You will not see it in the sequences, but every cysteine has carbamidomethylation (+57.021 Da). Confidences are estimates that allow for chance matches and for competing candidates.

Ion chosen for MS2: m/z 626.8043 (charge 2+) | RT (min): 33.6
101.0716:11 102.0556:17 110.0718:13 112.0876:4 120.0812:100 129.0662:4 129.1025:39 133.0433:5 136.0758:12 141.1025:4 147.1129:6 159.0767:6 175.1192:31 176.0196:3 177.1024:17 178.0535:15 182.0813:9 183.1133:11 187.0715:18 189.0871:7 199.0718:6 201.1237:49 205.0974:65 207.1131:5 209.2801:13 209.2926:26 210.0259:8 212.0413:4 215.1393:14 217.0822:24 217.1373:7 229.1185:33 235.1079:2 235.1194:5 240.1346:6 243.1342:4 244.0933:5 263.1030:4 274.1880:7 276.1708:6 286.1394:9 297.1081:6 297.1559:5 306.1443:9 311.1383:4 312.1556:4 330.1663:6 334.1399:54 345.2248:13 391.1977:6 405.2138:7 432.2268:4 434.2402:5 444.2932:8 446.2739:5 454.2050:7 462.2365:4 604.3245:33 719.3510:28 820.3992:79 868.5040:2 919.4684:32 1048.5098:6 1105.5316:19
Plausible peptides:
1) FGEVTDCVAVR (confidence 99%)
Mods: only the fixed ones | Formula: C53H85N15O18S | Monoisotopic mass: 1251.5918 Da | Bond coverage: 10 of 10 | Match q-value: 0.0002
Assigned peaks: y1 at 175.1192, y2 at 274.1880, y3 at 345.2248, y4 at 444.2932, y5 at 604.3245, y6 at 719.3510, y7 at 820.3992, y8 at 919.4684, y9 at 1048.5098, y10 at 1105.5316, b2 at 205.0974, b3 at 334.1399, a2 at 177.1024, a3 at 306.1443, internal GE-CO at 159.0767, internal VT-H2O at 183.1133, internal GE at 187.0715, internal TD-CO at 189.0871, internal TD-H2O at 199.0718, internal VT at 201.1237, internal TD at 217.0822, internal EV at 229.1185, internal GEV at 286.1394, internal EVT-H2O at 312.1556, internal EVT at 330.1663, imm E at 102.0556, imm R-NH3 at 112.0876, imm F at 120.0812, imm C(cam) at 133.0433

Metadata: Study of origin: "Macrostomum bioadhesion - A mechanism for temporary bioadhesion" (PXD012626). Sample: Macrostomum lignano. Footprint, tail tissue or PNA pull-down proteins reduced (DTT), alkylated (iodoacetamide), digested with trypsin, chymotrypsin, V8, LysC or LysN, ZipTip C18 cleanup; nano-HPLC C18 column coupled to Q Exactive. Conditions of this sample: strain: DV1; material: tail tissue; extract: deglycosylated. enzyme=trypsin. Note that the data were acquired on Q Exactive with HCD fragmentation.